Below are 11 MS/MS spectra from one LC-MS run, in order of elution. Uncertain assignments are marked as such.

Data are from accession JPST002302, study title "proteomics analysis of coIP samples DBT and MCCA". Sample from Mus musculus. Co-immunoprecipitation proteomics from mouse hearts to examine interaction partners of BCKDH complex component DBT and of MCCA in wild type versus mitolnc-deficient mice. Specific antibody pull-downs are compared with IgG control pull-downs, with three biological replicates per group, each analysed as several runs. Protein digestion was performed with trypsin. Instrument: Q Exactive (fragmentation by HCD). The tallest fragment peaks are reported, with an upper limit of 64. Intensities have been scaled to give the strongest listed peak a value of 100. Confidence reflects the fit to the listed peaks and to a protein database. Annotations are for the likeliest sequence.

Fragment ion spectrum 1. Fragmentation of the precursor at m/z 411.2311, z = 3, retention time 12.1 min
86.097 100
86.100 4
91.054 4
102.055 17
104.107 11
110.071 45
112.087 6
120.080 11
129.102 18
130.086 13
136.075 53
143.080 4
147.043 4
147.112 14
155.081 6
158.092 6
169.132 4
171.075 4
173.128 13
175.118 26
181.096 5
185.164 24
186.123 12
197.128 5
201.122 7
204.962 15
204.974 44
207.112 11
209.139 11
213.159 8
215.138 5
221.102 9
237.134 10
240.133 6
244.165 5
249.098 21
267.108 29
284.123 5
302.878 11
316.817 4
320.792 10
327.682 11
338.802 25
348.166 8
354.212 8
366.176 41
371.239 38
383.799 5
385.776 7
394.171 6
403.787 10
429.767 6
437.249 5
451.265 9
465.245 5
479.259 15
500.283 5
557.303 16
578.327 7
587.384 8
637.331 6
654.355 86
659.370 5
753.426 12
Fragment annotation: y1 at 175.118 | y3 at 371.239 | y3^2 at 186.123 | y4 at 500.283 | y5 at 557.303 | y6 at 654.355 | y6^2 at 327.682 | y7 at 753.426 | b2 at 213.159 | b4 at 479.259 | b4^2 at 240.133 | b5 at 578.327 | y1-17 at 158.092 | y3-17 at 354.212 | y6-17 at 637.331 | a2 at 185.164 | a4 at 451.265 | internal PG at 155.081 | internal VP-28 at 169.132 | internal VP at 197.128 | internal HV-28 at 209.139 | internal HV at 237.134 | internal EH-18 at 249.098 | internal EH at 267.108 | internal PGQ[Deamidated] at 284.123 | internal VEH-18 at 348.166 | internal VEH at 366.176 | internal VEHV at 465.245 | Imm-L/I at 86.097 | Imm-E at 102.055 | Imm-H at 110.071 | Imm-R-17 at 112.087
Putative peptide: LVEHVPGQ[Deamidated]PVR
Probability: 99%
Formula: C55H90N16O16 | Calculated mass: 1230.6721 Da | Intensity explained: 63% | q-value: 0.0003 | Taxon: Mus musculus

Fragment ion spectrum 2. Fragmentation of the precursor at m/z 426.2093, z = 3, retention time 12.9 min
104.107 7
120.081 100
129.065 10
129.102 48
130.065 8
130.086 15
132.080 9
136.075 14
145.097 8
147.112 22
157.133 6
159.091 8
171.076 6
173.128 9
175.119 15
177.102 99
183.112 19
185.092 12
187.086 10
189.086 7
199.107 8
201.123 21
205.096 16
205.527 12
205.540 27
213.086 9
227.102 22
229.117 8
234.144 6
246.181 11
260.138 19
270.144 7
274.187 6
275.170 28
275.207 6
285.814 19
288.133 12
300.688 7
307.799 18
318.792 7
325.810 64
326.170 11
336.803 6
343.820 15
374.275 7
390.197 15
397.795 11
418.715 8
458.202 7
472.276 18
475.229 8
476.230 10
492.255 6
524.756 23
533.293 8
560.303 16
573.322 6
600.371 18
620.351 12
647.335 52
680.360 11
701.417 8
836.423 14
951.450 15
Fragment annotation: y1 at 175.119 | y2 at 274.187 | y3 at 492.255 | y4 at 620.351 | y6 at 836.423 | y6^2 at 418.715 | y7 at 951.450 | y7^2 at 476.230 | y8^2 at 524.756 | b2 at 229.117 | b3 at 326.170 | y3-17 at 475.229 | a2 at 201.123 | Imm-W at 159.091
Putative peptide: LDPDTDKW[Dioxidation]VR
Probability: 90%
Formula: C55H85N15O20 | Calculated mass: 1275.6095 Da | Intensity explained: 16% | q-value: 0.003 | Taxon: Mus musculus

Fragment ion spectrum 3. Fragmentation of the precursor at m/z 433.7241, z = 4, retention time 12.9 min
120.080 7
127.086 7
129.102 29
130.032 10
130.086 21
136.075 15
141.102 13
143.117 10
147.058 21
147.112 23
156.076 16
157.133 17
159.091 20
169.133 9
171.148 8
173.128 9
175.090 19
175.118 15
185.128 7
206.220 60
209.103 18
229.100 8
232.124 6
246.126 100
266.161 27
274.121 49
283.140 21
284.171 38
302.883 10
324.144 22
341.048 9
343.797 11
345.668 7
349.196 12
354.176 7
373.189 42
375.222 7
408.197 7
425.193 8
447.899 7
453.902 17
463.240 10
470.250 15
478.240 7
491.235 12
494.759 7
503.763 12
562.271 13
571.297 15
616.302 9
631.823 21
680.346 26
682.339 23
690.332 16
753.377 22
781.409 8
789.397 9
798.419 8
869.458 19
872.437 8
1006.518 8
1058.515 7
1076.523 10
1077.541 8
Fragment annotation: y1 at 147.112 | y2 at 284.171 | y4 at 571.297 | y6 at 798.419 | y7 at 869.458 | y8 at 1006.518 | y8^2 at 503.763 | y12^2 at 680.346 | y12^3 at 453.902 | b2 at 274.121 | b3 at 373.189 | b12^2 at 631.823 | y1-18 at 129.102 | y1-17 at 130.086 | y2-18 at 266.161 | y8-18^2 at 494.759 | a1 at 147.058 | a2 at 246.126 | internal AH at 209.103 | internal PGQ at 283.140 | internal WH at 324.144 | internal PGQA at 354.176 | internal QAHA at 408.197 | internal TWH at 425.193 | internal PGQAH at 491.235 | internal PGQAHA at 562.271 | Imm-W at 159.091
Putative peptide: C[Propionamide]VVPGQAHAQVTWHK
Probability: 75%
Could also be: something unlisted (confidence 25%)

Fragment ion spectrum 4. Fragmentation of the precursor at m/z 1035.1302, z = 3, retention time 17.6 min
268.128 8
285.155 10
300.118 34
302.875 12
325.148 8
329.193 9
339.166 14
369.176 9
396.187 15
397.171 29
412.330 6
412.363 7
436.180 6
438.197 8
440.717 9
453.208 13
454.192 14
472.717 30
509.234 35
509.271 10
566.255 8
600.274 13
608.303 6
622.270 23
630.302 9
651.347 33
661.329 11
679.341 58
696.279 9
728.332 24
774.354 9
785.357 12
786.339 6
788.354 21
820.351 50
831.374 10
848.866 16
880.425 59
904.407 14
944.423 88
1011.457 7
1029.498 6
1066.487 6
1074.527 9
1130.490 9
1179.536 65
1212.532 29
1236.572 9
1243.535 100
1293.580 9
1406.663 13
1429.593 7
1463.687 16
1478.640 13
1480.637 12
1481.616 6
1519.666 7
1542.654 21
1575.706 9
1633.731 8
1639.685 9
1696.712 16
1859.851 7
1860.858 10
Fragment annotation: y3 at 329.193 | y6 at 630.302 | y15^2 at 728.332 | b3 at 268.128 | b4 at 325.148 | b5 at 438.197 | b6 at 509.234 | b7 at 566.255 | b11 at 904.407 | b14 at 1236.572
Putative peptide: GPP[Oxidation]GP[Oxidation]AGAPGP[Oxidation]QGFQGNP[Oxidation]GEP[Oxidation]GEPGVSGP[Oxidation]MGPR
Probability: 15%
Could also be: GP[Oxidation]PGP[Oxidation]AGAP[Oxidation]GPQGFQGNP[Oxidation]GEP[Oxidation]GEPGVSGP[Oxidation]MGPR (confidence 10%); GP[Oxidation]PGP[Oxidation]AGAPGP[Oxidation]QGFQGNP[Oxidation]GEP[Oxidation]GEPGVSGPM[Oxidation]GPR (confidence 5%); something unlisted (confidence 70%)

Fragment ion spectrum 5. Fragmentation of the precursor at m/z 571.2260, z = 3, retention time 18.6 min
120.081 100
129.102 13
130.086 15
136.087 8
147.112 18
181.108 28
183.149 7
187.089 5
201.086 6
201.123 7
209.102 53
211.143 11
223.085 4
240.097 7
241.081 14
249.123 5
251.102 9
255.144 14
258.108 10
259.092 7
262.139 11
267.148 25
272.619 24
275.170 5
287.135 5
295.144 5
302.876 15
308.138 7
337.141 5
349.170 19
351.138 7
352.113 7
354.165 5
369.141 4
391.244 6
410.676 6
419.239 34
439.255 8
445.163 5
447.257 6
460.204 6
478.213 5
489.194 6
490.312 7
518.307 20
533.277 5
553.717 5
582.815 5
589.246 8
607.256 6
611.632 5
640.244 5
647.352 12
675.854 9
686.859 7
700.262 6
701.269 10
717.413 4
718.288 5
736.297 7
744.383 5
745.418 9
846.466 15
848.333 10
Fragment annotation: y1 at 147.112 | y2 at 262.139 | y3 at 349.170 | y4 at 478.213 | y5 at 607.256 | y6 at 736.297 | b2 at 209.102 | b4 at 419.239 | b5 at 518.307 | b6 at 700.262 | y1-18 at 129.102 | y1-17 at 130.086 | y4-18 at 460.204 | y5-18 at 589.246 | y6-18 at 718.288 | a2 at 181.108 | a4 at 391.244 | a5 at 490.312 | internal PL-28 at 183.149 | internal PL at 211.143 | internal EE-18 at 241.081 | internal EE at 259.092 | Imm-F at 120.081
Putative peptide: HAPLVEFEEEESDK + an iron(III) ion in place of three protons (+52.911 Da) (site open)
Probability: 90%
Taxon: Mus musculus

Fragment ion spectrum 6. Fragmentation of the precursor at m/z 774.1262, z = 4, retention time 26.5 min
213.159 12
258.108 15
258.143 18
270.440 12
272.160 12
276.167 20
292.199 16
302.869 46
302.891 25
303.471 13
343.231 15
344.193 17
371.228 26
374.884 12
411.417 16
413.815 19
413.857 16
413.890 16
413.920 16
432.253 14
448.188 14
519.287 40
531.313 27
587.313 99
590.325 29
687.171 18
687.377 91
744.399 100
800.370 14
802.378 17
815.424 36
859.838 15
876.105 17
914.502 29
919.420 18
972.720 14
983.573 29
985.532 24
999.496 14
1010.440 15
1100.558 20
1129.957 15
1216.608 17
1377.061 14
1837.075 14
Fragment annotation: y4 at 432.253 | y5 at 519.287 | y6 at 590.325 | y7 at 687.377 | y7^2 at 344.193 | y8 at 744.399 | y10 at 914.502 | y11 at 985.532 | b3 at 258.143 | b4 at 371.228 | a4 at 343.231 | internal TGL at 272.160
Putative peptide: VTGLVEGNEYEFHVM[Oxidation]AENAAGIGPASGISR picked at isotope +2
Probability: 85%
Could also be: something unlisted (confidence 15%)
Formula: C133H207N37O46S | Calculated mass: 3090.4717 Da | Intensity explained: 38% | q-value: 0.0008 | Taxon: Mus musculus

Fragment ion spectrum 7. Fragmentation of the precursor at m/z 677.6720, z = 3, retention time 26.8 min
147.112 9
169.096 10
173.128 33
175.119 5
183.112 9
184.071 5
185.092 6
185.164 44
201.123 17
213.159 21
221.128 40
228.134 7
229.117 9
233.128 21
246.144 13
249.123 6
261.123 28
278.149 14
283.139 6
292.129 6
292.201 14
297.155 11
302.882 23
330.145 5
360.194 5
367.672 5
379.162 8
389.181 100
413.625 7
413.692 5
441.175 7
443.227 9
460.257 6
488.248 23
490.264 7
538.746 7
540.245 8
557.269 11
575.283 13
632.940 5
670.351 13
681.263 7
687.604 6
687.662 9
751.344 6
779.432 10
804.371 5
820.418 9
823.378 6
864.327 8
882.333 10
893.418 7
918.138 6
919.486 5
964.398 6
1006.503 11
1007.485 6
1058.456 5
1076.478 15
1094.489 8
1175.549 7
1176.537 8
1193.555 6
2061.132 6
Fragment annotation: -
Putative peptide: none found

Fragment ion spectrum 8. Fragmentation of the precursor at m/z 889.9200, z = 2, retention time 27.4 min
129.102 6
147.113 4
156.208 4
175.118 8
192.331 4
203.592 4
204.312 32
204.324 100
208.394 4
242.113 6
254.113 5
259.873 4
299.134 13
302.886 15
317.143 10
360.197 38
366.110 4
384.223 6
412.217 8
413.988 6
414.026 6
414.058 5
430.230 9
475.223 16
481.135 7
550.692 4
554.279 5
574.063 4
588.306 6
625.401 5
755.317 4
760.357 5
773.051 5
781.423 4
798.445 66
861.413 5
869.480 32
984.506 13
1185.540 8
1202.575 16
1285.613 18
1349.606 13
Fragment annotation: y1 at 175.118 | y4 at 360.197 | y5 at 475.223 | y6 at 588.306 | y8 at 798.445 | y9 at 869.480 | y10 at 984.506 | y11 at 1202.575 | y12 at 1349.606 | y16^2 at 861.413 | b4 at 317.143 | b5 at 430.230 | y8-17 at 781.423 | y11-17 at 1185.540 | y12-64 at 1285.613 | b4-18 at 299.134 | b5-18 at 412.217 | internal M[Oxidation]W[Dioxidation] at 366.110 | internal M[Oxidation]W[Dioxidation]D at 481.135
Putative peptide: GSATLM[Oxidation]W[Dioxidation]DAPLLDGGAR
Probability: 90%
Formula: C75H119N21O27S | Calculated mass: 1777.8305 Da | Intensity explained: 55% | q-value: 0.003 | Taxon: Mus musculus

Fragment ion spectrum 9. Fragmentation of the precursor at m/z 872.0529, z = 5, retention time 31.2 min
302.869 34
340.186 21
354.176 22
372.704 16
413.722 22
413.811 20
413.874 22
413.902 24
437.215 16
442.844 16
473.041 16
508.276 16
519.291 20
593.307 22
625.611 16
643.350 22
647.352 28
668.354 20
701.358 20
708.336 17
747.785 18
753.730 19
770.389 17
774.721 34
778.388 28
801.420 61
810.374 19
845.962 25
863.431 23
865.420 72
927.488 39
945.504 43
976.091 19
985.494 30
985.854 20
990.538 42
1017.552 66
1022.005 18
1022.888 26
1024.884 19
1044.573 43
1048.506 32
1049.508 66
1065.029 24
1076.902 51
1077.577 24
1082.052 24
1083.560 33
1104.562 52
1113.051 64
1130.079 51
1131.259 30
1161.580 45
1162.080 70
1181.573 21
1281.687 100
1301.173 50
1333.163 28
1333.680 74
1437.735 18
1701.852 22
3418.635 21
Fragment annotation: y5 at 593.307 | y6^2 at 354.176 | y7 at 778.388 | y8 at 865.420 | y17^2 at 985.494 | y20^2 at 1113.051 | y21^2 at 1161.580 | y21^3 at 774.721 | y24^2 at 1333.163 | y30^3 at 1104.562 | b5 at 519.291 | b9 at 945.504 | b10 at 1044.573 | b16^2 at 845.962 | b19^2 at 1017.552 | b30^3 at 1076.902 | b31^3 at 1131.259 | y6-64 at 643.350 | y8-64 at 801.420 | y24-64^2 at 1301.173 | b9-18 at 927.488 | internal PLE at 340.186 | internal VAEH at 437.215 | internal PIVAEH at 647.352 | y21^2+i at 1162.080
Putative peptide: FGVSKPLESVPIVAEHPFVPPSAPTRPEVYYVSANAM[Oxidation]SIR picked at isotope +1
Probability: 40%
Could also be: something unlisted (confidence 60%)

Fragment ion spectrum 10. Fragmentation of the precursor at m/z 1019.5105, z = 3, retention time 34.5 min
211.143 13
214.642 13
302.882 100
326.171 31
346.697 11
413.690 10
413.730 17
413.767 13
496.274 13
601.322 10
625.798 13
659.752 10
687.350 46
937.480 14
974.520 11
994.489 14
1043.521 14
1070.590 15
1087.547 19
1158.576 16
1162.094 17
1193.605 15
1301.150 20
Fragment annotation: y5 at 601.322 | y9 at 1070.590 | y17^2 at 994.489 | y19^2 at 1087.547 | y21^2 at 1158.576 | y24^2 at 1301.150 | internal PLD at 326.171
Putative peptide: GSTPLDVAAASVM[Oxidation]DNN[Deamidated]ELALALREPDLEK
Probability: 30%
Could also be: GSTPLDVAAASVM[Oxidation]DN[Deamidated]NELALALREPDLEK (confidence 25%); something unlisted (confidence 45%)

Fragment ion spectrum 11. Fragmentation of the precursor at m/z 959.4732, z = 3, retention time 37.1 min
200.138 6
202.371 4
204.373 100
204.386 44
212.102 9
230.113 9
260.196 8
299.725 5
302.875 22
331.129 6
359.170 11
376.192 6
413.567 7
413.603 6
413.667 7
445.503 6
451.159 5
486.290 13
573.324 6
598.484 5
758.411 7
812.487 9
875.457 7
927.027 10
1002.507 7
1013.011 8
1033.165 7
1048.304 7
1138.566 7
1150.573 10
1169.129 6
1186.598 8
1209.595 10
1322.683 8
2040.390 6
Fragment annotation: y2 at 260.196 | y4 at 486.290 | y5 at 573.324 | y10 at 1138.566 | y11 at 1209.595 | y12 at 1322.683 | y20^2 at 1150.573 | b3 at 230.113 | b3-18 at 212.102 | b4-18 at 359.170
Putative peptide: AGTFQAFEQFGQQLLAHGHYASPEIK picked at isotope +1
Probability: 25%
Could also be: AGTFQAFEQFGQQ[Deamidated]LLAHGHYASPEIK (confidence 25%); AGTFQAFEQFGQ[Deamidated]QLLAHGHYASPEIK (confidence 25%); AGTFQAFEQ[Deamidated]FGQQLLAHGHYASPEIK (confidence 10%); something unlisted (confidence 15%)
Taxon: Mus musculus